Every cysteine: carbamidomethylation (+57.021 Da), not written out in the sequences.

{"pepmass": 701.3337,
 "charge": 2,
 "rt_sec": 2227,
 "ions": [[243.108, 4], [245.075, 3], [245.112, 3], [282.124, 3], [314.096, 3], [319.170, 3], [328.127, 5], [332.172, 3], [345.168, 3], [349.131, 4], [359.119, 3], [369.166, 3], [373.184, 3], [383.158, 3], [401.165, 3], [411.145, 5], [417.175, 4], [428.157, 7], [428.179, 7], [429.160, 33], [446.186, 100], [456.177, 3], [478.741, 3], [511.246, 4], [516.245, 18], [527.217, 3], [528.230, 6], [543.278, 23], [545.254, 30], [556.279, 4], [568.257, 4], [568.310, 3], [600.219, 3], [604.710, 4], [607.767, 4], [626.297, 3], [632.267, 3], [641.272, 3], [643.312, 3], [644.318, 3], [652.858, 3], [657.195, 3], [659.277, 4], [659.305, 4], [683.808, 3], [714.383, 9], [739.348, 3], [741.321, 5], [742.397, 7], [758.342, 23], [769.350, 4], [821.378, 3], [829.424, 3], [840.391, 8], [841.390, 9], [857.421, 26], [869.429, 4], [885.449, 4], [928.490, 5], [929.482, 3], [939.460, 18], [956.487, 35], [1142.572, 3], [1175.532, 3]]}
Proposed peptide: AGNPGFDVVVPSNE
Confidence: 0.90
Modified residues: none
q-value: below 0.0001
Source protein: Putrescine-binding periplasmic protein (CCNA_03239, A0A0H3CBV6)
Termini: one end was not made by the enzyme
Peak assignments: {"243.11": "b3", "245.08": "y2-NH3", "349.13": "y3", "417.18": "int(PGFD)", "428.18": "y4-H2O", "429.16": "y4-NH3", "446.19": "y4", "516.25": "int(PGFDV)", "527.22": "b6-NH3", "528.23": "y5-NH3", "545.25": "y5", "641.27": "b7-H2O", "644.32": "y6", "659.28": "b7", "741.32": "b8-NH3", "758.34": "b8", "840.39": "b9-NH3", "841.39": "y8-NH3", "857.42": "b9", "928.49": "a10", "939.46": "b10-NH3", "956.49": "b10"}

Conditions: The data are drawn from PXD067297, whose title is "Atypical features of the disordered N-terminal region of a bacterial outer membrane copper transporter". Taxonomy: Caulobacter vibrioides NA1000. Recorded for this sample: strain: NA1000; medium: PYE. Digest: trypsin. MS instrument: timsTOF Pro.